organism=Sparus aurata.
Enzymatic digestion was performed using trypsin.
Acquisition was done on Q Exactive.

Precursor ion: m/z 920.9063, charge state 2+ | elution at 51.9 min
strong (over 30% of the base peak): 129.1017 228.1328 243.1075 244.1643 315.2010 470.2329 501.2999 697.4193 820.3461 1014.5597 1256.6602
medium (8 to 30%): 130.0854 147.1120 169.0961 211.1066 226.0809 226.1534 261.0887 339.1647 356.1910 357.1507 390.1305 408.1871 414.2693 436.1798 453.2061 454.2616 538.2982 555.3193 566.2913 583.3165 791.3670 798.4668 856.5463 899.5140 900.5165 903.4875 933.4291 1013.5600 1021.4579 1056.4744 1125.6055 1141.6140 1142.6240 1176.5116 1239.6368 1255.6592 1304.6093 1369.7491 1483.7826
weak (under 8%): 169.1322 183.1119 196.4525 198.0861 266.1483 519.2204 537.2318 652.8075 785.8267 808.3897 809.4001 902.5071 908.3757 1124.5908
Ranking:
1. MEEFKDQLPADEC(cam)TK (0.99)
Elemental formula: C77H121N19O29S2
Matched intensity: 21%
Observed mass: 1839.798 Da
Residues the ladder does not order: M1-E2, D6-Q7, P9-D11, C13-T14
Annotated peaks: {"y1": 147.1120, "y3": 408.1871, "y4": 537.2318, "y7": 820.3461, "y8": 933.4291, "y10": 1176.5116, "y11": 1304.6093, "y11++": 652.8075, "b2": 261.0887, "b3": 390.1305, "b7": 908.3757, "b8": 1021.4579, "y1-H2O": 129.1017, "y1-NH3": 130.0854, "y4-H2O": 519.2204}